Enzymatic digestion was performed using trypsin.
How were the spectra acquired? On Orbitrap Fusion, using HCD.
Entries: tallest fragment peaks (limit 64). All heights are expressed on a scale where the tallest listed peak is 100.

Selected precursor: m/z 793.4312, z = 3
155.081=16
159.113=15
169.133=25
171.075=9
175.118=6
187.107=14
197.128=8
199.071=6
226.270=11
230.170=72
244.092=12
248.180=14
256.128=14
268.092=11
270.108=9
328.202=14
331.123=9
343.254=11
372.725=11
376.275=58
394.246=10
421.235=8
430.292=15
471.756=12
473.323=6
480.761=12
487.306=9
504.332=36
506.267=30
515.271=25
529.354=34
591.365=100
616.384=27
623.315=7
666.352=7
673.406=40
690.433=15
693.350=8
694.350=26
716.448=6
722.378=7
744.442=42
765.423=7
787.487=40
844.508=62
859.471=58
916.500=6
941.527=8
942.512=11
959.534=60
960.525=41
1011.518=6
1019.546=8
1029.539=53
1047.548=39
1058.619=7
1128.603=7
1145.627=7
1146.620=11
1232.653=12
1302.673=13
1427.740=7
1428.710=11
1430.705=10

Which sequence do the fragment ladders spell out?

With m/z 793.4312 and charge 3+, the precursor has a neutral mass of 2377.272 Da.

In the y series, reading runs from the C-terminus and begins at water plus a proton (19.018):
y1 376.275: +357.257 = K(+229.16)
y2 504.332: +128.057 = Q
y3 591.365: +87.033 = S
y4 690.433: +99.068 = V
y5 787.487: +97.054 = P
y6 844.508: +57.021 = G
y7 959.534: +115.026 = D
y? 1145.627: +186.093 = a gap that may be W, or S + V (this step gives no order)
Delta mass, final y ion to intact peptide (MH+): 1232.65 = a gap, not read here

b ladder as read from the N-terminus, with a proton (1.007) as the base:
b1 343.254: +342.247 = L/I with the terminal +229.16
b3 529.354: +186.100 = a gap that may be S + V (this step gives no order)
b4 616.384: +87.030 = S
b5 673.406: +57.022 = G
b6 744.442: +71.036 = A
b7 859.471: +115.029 = D
b8 960.525: +101.054 = T
b9 1047.548: +87.023 = S
b10 1146.620: +99.072 = V

Between the cleavages of b 1146.620 and y 1145.627, by the precursor mass: 87.04 = S

What the steps support is (tmt)-L{186.100}SGADTSVS{186.093}DGPVSQK(tmt); they leave the rest open. I and L are not distinguished.

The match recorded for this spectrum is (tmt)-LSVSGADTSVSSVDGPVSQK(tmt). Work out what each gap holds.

- SV: calculated 186.100, observed 186.100
- SV: calculated 186.100, observed 186.093
Its calculated mass is 2377.274 Da, and the precursor gives 2377.272.

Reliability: 99%
Peak labels: 376.28 [y1] | 504.33 [y2] | 591.37 [y3] | 690.43 [y4] | 787.49 [y5] | 394.25 [y5(2+)] | 844.51 [y6] | 959.53 [y7] | 1145.63 [y9] | 343.25 [b1] | 529.35 [b3] | 616.38 [b4] | 673.41 [b5] | 744.44 [b6] | 859.47 [b7] | 960.53 [b8] | 1047.55 [b9] | 1146.62 [b10] | 487.31 [y2-17] | 941.53 [y7-18] | 471.76 [y7-17(2+)] | 942.51 [b8-18] | 1029.54 [b9-18] | 1128.60 [b10-18] | 1302.67 [b12-18] | 716.45 [a6] | 155.08 [internal GP] | 159.11 [internal SV-28] | 169.13 [internal PV-28] | 187.11 [internal SV] | 197.13 [internal PV] | 244.09 [internal GAD] | 270.11 [internal DGP] | 331.12 [internal SGAD] | 230.17 [whole tag]